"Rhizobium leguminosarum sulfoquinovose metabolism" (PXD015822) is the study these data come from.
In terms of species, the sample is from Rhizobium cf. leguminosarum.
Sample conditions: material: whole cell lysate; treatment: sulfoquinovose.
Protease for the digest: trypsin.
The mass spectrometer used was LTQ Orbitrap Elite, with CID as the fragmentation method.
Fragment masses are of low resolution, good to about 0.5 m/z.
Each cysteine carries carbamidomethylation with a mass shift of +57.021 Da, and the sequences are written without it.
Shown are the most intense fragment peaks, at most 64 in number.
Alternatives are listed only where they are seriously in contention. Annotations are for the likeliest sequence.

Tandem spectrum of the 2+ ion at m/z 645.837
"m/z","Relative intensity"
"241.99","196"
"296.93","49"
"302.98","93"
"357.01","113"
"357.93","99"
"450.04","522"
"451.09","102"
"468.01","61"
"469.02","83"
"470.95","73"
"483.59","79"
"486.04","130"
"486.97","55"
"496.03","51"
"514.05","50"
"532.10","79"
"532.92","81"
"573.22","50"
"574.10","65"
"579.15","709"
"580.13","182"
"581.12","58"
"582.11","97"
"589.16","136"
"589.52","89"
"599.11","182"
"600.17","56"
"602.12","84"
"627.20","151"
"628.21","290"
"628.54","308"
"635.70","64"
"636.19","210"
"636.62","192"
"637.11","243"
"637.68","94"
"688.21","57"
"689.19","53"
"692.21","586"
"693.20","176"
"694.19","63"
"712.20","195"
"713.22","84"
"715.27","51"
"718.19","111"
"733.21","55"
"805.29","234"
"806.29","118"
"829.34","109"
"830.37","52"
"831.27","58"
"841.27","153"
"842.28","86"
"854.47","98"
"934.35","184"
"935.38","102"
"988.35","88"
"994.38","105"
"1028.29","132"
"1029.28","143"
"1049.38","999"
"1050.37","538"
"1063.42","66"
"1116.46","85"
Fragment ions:
| m/z | ion |
|---|---|
| 302.98 | y2 |
| 450.04 | y3 |
| 579.15 | y4 |
| 692.21 | y5 |
| 805.29 | y6 |
| 934.35 | y7 |
| 1049.38 | y8 |
| 589.16 | y9^2 |
| 241.99 | b2 |
| 357.01 | b3 |
| 486.04 | b4 |
| 599.11 | b5 |
| 712.20 | b6 |
| 841.27 | b7 |
| 988.35 | b8 |
| 1116.46 | b9 |
| 468.01 | b4-18 |
| 469.02 | b4-17 |
| 582.11 | b5-17 |
| 636.62 | parent-18^2 |
| 451.09 | y3 M+1 |
| 486.97 | b4 M+1 |
| 580.13 | y4 M+1 |
| 600.17 | b5 M+1 |
| 693.20 | y5 M+1 |
| 713.22 | b6 M+1 |
| 806.29 | y6 M+1 |
| 842.28 | b7 M+1 |
| 935.38 | y7 M+1 |
| 1050.37 | y8 M+1 |
Leading candidate: LQDELLEFQR
Confidence: near certain, 99%
Molecular formula: C57H91N15O19
Calculated mass: 1289.6616 Da
Explained intensity: 66%
Bond coverage: 9 of 9
Precursor neutral mass: 1289.659 Da